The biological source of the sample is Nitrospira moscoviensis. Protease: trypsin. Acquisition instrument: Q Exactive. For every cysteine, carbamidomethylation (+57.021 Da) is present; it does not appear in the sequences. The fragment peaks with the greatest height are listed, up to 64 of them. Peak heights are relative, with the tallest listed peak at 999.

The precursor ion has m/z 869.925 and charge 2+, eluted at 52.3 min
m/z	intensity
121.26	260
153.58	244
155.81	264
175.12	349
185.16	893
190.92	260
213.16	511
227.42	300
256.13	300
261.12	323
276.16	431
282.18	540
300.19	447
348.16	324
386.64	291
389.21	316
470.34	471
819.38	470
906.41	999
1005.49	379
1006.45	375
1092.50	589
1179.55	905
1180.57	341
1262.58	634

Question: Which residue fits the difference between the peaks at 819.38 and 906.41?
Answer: Measured gap 87.03 versus residue mass 87.03: a match to serine (S).

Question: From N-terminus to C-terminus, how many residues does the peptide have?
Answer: It contains 16 residues.

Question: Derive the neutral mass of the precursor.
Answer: A neutral mass of 1737.835 Da follows from (m/z − 1.00728) × 2.

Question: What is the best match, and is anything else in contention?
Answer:
#1 LVSLM(ox)SSVSGEEVETR, probability 0.99

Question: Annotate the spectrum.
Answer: 906.41 (y8); 1179.55 (y11); 185.16 (a2); 1262.58 (y12-CH4SO); 1092.50 (y10); 282.18 (b3-H2O); 213.16 (b2); 819.38 (y7); 300.19 (b3); 276.16 (y2); 1005.49 (y9); 175.12 (y1); 261.12 (internal LM(ox))

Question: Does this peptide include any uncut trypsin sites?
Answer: Zero missed sites.

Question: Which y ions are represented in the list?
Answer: y1, y2, y7, y8, y9, y10 and y11.

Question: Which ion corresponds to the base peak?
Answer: That peak, m/z 906.41, is y8: the last 8 residues (SGEEVETR), charge 1+.

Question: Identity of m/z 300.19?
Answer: m/z 300.19 = b3; the first 3 residues (LVS), charge 1+.